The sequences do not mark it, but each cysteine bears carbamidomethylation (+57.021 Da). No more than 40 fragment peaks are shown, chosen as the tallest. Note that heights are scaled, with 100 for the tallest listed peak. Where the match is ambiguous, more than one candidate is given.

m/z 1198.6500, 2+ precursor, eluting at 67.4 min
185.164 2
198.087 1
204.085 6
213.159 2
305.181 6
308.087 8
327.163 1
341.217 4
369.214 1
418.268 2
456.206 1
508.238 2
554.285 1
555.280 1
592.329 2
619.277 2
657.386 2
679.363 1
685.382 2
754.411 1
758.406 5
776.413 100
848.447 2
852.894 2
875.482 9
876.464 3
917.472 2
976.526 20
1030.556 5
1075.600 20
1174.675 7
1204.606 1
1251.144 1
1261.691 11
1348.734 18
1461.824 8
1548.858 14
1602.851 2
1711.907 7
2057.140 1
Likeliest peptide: VLQSSGLYSLSSVVTVPSSSLGTK
Confidence in the match: 0.99
Competing matches: none found
Modifications: none | Precursor error: +0.3 ppm | Protein: Immunoglobulin heavy constant gamma 4 (IGHG4, P01861) | Organism: Homo sapiens
Peaks accounted for: y8 at 776.413 | y10 at 976.526 | y11 at 1075.600 | y14 at 1348.734 | y16 at 1548.858 | y13 at 1261.691 | y9 at 875.482 | y15 at 1461.824 | y12 at 1174.675 | y17 at 1711.907 | y3 at 305.181 | y8-H2O at 758.406 | b10-H2O at 1030.556 | b3 at 341.217 | a2 at 185.164 | b9-H2O at 917.472 | b2 at 213.159 | b8 at 848.447 | y4 at 418.268 | b7 at 685.382 | y6 at 592.329 | b16-H2O at 1602.851 | b6-NH3 at 555.280 | b12-H2O at 1204.606 | b6-H2O at 554.285 | y7 at 679.363

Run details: Species sampled: Homo sapiens. Conditions of this sample: material: serum antibodies; extract: desmoglein affinity column unbound fraction; method: LC-MS/MS, Q Exactive Plus. Precursors were fragmented using HCD.